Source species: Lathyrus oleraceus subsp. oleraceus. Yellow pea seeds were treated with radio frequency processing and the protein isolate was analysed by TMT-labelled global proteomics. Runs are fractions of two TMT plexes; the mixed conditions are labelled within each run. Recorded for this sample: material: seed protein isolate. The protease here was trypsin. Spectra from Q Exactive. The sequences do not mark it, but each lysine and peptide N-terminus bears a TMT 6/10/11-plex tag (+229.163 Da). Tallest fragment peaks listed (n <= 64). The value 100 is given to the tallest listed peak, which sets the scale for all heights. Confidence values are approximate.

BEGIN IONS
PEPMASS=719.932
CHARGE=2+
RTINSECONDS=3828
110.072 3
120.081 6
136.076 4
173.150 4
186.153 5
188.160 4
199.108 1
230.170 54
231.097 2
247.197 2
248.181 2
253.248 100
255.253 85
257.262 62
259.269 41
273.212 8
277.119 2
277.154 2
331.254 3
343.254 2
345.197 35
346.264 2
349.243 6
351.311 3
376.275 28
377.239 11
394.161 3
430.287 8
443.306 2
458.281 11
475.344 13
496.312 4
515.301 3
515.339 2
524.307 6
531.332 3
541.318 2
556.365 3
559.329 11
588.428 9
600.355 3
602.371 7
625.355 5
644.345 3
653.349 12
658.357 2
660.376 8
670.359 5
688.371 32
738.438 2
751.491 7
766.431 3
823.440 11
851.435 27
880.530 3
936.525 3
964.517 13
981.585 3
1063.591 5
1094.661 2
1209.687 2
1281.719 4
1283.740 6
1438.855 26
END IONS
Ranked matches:
  DLTEYLVK, probability 99%
Modified residues: only the fixed ones
Formula: C61[13C]8H113N11[15N]2O19
Intensity explained: 43%
Cleavages seen: 7 of 7
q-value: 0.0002
Protein match: Actin (KIW84_015779, A0A9D5BRJ8)
Protein's organism: Pisum sativum
Observed mass: 1437.849 Da
Explained peaks: {"376.275": "y1", "475.344": "y2", "588.428": "y3", "751.491": "y4", "880.530": "y5", "981.585": "y6", "1094.661": "y7", "345.197": "b1", "458.281": "b2", "559.329": "b3", "688.371": "b4", "851.435": "b5", "964.517": "b6", "1063.591": "b7", "541.318": "b3-H2O", "670.359": "b4-H2O", "430.287": "a2", "531.332": "a3", "660.376": "a4", "823.440": "a5", "936.525": "a6", "1438.855": "precursor", "394.161": "internal TEY", "136.076": "Y immonium", "230.170": "cleaved tag"}